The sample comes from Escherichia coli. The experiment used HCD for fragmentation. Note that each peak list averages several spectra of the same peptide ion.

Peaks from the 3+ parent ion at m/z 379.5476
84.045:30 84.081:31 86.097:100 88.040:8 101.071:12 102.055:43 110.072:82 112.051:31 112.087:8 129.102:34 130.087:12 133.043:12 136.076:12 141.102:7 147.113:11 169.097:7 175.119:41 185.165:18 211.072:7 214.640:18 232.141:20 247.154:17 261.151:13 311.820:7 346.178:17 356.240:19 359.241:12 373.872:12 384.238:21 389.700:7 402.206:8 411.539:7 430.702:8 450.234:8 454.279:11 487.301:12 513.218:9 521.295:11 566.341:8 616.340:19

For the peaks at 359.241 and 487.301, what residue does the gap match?
The interval measures 128.060 and matches glutamine (Q), residue mass 128.059.

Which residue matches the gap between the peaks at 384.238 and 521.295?
The residue matching the gap of 137.057 is histidine (H), residue mass 137.059.

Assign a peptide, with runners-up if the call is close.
{"RNIHQ[+0.9840]QALR": 0.90, "RNIHQQ[+0.9840]ALR": 0.05}
These differ only in where the modification sits.

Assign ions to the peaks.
{"imm(Q-NH3)": 84.045, "imm(L/I)": 86.097, "imm(Q)": 101.071, "imm(H)": 110.072, "imm(R-NH3)": 112.087, "b2²⁺": 136.076, "y1": 175.119, "b4²⁺": 261.151, "a3": 356.240, "y3": 359.241, "parent-NH3³⁺": 373.872, "b3": 384.238, "b6²⁺": 389.700, "y4": 487.301, "b4": 521.295, "y5": 616.340}

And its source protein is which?
Dihydroorotase (pyrC, P05020), residues 228 to 236.

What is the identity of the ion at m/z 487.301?
m/z 487.301 corresponds to y4, i.e. the last 4 residues (QALR), charge 1+.

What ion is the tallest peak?
m/z 86.097 is assigned as imm(L/I), that is, the immonium ion of leucine or isoleucine.

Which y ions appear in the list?
y1, y3, y4 and y5.